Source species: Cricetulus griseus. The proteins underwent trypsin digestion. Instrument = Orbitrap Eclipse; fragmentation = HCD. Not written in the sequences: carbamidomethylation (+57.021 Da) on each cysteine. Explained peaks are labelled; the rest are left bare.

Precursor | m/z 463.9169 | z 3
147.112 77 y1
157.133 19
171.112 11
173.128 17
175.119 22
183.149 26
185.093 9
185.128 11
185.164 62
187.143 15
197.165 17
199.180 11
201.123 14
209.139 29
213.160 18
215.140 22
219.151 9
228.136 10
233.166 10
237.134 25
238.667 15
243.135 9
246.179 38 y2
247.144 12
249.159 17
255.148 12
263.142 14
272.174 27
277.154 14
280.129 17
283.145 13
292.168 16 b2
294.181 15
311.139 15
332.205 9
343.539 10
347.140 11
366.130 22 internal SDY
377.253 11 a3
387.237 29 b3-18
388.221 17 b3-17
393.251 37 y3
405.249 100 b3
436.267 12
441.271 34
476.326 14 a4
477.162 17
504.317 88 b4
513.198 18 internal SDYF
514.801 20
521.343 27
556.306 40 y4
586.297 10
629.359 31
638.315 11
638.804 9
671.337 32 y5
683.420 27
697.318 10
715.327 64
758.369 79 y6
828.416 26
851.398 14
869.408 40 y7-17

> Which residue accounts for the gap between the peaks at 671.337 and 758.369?
Observed difference: 87.032. Matching residue: serine (S). Residue mass: 87.032.

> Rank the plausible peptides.
KYIVQSDYFVK - confident, 99%

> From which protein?
ADP-ribosylhydrolase ARH1 (H671_4g13178, A0A061I5M8), residues 209 to 219 (shared; other genes: 2).

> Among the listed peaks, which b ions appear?
b2, b3 and b4.